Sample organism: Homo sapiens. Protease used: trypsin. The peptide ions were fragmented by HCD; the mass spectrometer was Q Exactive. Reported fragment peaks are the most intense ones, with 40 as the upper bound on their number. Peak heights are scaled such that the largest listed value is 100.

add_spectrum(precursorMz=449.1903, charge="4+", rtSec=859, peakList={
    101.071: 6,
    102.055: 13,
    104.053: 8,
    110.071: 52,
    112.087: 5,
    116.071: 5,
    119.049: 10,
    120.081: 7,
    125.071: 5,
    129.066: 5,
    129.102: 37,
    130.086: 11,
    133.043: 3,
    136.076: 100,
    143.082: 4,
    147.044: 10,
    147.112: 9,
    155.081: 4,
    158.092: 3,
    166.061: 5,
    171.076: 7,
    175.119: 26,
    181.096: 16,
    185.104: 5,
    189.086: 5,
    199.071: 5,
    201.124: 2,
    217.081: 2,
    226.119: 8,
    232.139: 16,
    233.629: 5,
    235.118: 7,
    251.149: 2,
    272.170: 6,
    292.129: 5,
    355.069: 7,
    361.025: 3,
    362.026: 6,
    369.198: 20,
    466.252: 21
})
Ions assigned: 175.119 is y1; 232.139 is y2; 369.198 is y3; 185.104 is y3(2+); 466.252 is y4; 233.629 is y4(2+); 292.129 is b2; 158.092 is y1-NH3; 189.086 is int ES-CO; 199.071 is int ES-H2O; 217.081 is int ES; 235.118 is int PH; 101.071 is immonium Q; 102.055 is immonium E; 104.053 is immonium M; 110.071 is immonium H; 112.087 is immonium R-NH3; 136.076 is immonium Y
ID: YQESMDTDKDDPHGR [0.75] / anything else [0.25]